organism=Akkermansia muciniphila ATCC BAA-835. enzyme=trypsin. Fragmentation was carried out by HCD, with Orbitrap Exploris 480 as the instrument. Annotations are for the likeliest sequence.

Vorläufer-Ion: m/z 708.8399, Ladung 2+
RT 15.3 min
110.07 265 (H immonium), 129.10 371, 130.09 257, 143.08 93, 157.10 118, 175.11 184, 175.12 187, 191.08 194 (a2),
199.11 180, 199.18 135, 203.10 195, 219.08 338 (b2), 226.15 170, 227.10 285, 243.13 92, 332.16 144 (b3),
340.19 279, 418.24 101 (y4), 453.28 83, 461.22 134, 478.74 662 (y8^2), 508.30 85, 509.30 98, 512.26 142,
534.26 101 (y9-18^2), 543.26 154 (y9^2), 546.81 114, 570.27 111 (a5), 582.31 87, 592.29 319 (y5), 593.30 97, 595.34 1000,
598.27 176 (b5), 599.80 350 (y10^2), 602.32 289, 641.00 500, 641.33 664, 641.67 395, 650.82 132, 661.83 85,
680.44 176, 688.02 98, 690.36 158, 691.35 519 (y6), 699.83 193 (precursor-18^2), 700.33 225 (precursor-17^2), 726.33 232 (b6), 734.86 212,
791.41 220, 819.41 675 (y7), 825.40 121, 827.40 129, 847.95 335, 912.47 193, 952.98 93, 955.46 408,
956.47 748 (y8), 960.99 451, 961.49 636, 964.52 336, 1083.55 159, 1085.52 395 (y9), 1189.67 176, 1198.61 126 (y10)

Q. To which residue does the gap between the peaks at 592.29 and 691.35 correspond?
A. That is a gap of 99.06, so it matches valine (V) (residue mass 99.07).

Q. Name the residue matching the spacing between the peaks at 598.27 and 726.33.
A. Difference 128.06, in line with glutamine (Q) (residue mass 128.06).

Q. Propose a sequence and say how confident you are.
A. SMLEHQVC(pam)GSVR - 0.90